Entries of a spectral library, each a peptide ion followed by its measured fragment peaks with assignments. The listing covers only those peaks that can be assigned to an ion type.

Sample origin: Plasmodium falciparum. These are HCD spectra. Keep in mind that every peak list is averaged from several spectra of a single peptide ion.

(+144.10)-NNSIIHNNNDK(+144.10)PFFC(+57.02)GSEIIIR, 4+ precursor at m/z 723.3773
{110.071, 100} (H immonium)
{145.107, 28} (whole tag)
{158.092, 7} (y1-17)
{175.118, 39} (y1)
{201.124, 6} (SI internal)
{229.092, 14} (NN internal)
{251.149, 7} (IH internal)
{252.108, 13} (HN internal)
{259.151, 11} (b1)
{288.202, 10} (y2)
{373.194, 13} (b2)
{388.230, 7} (DK(+144.10) internal)
{401.286, 16} (y3)
{412.230, 17} (b6^2+)
{432.231, 10} (a3)
{442.216, 46} (b3-18)
{460.227, 54} (b3)
{469.252, 19} (b7^2+)
{502.273, 7} (NDK(+144.10) internal)
{514.370, 27} (y4)
{518.273, 11} (b11^3+)
{526.271, 11} (b8^2+)
{545.317, 23} (a4)
{555.300, 69} (b4-18)
{573.311, 63} (b4)
{599.644, 13} (b13^3+)
{599.979, 17} (b13^3+ isotope)
{616.316, 8} (NNDK(+144.10) internal)
{632.297, 6} (b10-17^2+)
{640.808, 11} (b10^2+)
{643.413, 12} (y5)
{658.403, 5} (a5)
{686.396, 71} (b5)
{730.445, 11} (y6)
{776.903, 6} (b11^2+)
{787.466, 40} (y7)
{805.946, 38} (y12^2+)
{947.498, 28} (y8)
{977.500, 11} (y15^2+)
{1026.013, 6} (y16-17^2+)
{1034.524, 10} (y16^2+)
{1094.566, 15} (y9)
{1241.636, 6} (y10)
{1338.689, 24} (y11)
Confidence: 0.99

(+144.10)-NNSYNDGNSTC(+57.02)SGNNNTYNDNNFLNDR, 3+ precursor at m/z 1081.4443
{136.076, 58} (Y immonium)
{145.109, 32} (whole tag)
{175.120, 100} (y1)
{216.099, 34} (NT internal)
{228.135, 34} (LN internal)
{229.094, 77} (NN internal)
{230.078, 43} (ND internal)
{259.153, 33} (b1)
{290.147, 33} (y2)
{343.137, 21} (NNN internal)
{404.190, 63} (y3)
{517.275, 73} (y4)
{664.344, 69} (y5)
{737.337, 33} (b5)
{778.386, 32} (y6)
{852.367, 59} (b6)
{892.433, 54} (y7)
{909.385, 22} (b7)
{1007.456, 32} (y8)
{1023.423, 30} (b8)
{1121.500, 74} (y9)
{1284.565, 46} (y10)
{1385.607, 25} (y11)
Confidence: 0.99

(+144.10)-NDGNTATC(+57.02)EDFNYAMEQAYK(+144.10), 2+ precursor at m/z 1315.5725
{136.076, 15} (Y immonium)
{145.108, 25} (whole tag)
{200.103, 5} (QA internal)
{245.077, 4} (ED internal)
{259.152, 23} (b1)
{291.216, 100} (y1)
{374.180, 45} (b2)
{431.201, 12} (b3)
{454.279, 81} (y2)
{525.317, 54} (y3)
{545.245, 67} (b4)
{618.296, 11} (a5)
{628.282, 33} (b5-18)
{635.366, 8} (y4-18)
{636.348, 21} (y4-17)
{646.293, 37} (b5)
{653.375, 28} (y4)
{699.320, 21} (b6-18)
{700.313, 7} (b6-18 isotope)
{717.328, 35} (b6)
{764.405, 7} (y5-18)
{782.420, 29} (y5)
{800.367, 20} (b7-18)
{818.375, 15} (b7)
{913.457, 28} (y6)
{978.411, 6} (b8)
{984.497, 28} (y7)
{1107.446, 8} (b9)
{1147.559, 10} (y8)
{1222.476, 18} (b10)
{1261.600, 8} (y9)
{1408.665, 6} (y10)
{1483.584, 5} (b12)
Confidence: 0.99

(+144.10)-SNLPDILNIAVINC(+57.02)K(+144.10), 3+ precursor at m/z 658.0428
{143.118, 6} (AV-28 internal)
{145.108, 14} (whole tag)
{171.113, 5} (AV internal)
{185.129, 4} (IA internal)
{185.165, 6} (VI-28 internal)
{200.140, 13} (NL-28 internal)
{213.087, 9} (PD internal)
{213.160, 3} (VI internal)
{228.135, 29} (NL internal)
{284.198, 3} (IAV internal)
{291.216, 57} (y1)
{299.172, 6} (NIA internal)
{326.172, 5} (LPD internal)
{341.219, 4} (ILN internal)
{346.185, 16} (b2)
{398.241, 3} (NIAV internal)
{431.275, 27} (a3)
{434.219, 3} (y2-17)
{451.247, 44} (y2)
{459.270, 75} (b3)
{548.264, 14} (y3-17)
{553.300, 8} (PDILN internal)
{565.290, 70} (y3)
{661.348, 4} (y4-17)
{666.384, 3} (PDILNI internal)
{671.350, 100} (b5)
{678.375, 57} (y4)
{756.441, 6} (a6)
{777.443, 35} (y5)
{784.435, 76} (b6)
{831.455, 4} (y6-17)
{848.480, 39} (y6)
{897.519, 21} (b7)
{961.565, 4} (y7)
{1011.562, 33} (b8)
{1075.606, 4} (y8)
Confidence: 0.99

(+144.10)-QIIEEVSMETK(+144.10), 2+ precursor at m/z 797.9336
{145.109, 59} (whole tag)
{215.140, 4} (IE-28 internal)
{243.134, 6} (IE internal)
{245.173, 16} (a1)
{259.093, 7} (EE internal)
{273.168, 100} (b1)
{291.215, 86} (y1)
{358.257, 10} (a2)
{372.177, 7} (IEE internal)
{374.254, 4} (y2-18)
{386.252, 60} (b2)
{392.263, 66} (y2)
{471.341, 6} (a3)
{499.337, 33} (b3)
{503.296, 9} (y3-18)
{521.306, 23} (y3)
{600.384, 4} (a4)
{628.380, 27} (b4)
{652.347, 21} (y4)
{721.370, 6} (y5-18)
{739.379, 55} (y5)
{757.422, 33} (b5)
{788.926, 4} (prec-18^2+)
{789.424, 18} (prec-17^2+)
{820.438, 5} (y6-18)
{838.448, 27} (y6)
{856.492, 12} (b6)
{925.514, 7} (b7-18)
{943.524, 8} (b7)
{949.479, 10} (y7-18)
{967.490, 25} (y7)
{1078.522, 15} (y8-18)
{1096.533, 39} (y8)
{1209.617, 30} (y9)
{1322.702, 17} (y10)
Confidence: 0.99